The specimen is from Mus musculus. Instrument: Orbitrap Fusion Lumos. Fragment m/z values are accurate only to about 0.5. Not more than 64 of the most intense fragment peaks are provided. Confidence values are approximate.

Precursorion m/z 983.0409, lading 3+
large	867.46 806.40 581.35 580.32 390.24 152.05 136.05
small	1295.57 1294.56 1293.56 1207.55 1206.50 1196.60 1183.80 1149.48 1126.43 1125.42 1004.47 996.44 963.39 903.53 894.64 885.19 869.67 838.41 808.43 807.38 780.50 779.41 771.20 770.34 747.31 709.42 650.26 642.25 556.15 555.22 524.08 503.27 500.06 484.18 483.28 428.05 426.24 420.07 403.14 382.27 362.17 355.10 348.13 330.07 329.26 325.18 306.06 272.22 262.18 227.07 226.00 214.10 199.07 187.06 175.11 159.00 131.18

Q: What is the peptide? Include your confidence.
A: SAEPTREPGAEAES[+79.9663]GS[+79.9663]ES[+79.9663]EPEPGPGPR
Match probability: 99%

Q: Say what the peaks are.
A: b2 = 159.00, y1 = 175.11, y2 = 272.22, y3 = 329.26, y4 = 426.24, y5 = 483.28, y6 = 580.32, y6+i = 581.35, b6 = 642.25, y7 = 709.42, y8 = 806.40, y8+i = 807.38, y15-18^2 = 867.46, b10 = 996.44, y10-98 = 1004.47, b11 = 1125.42, b12 = 1196.60

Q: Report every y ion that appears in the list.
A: y1, y2, y3, y4, y5, y6, y7 and y8.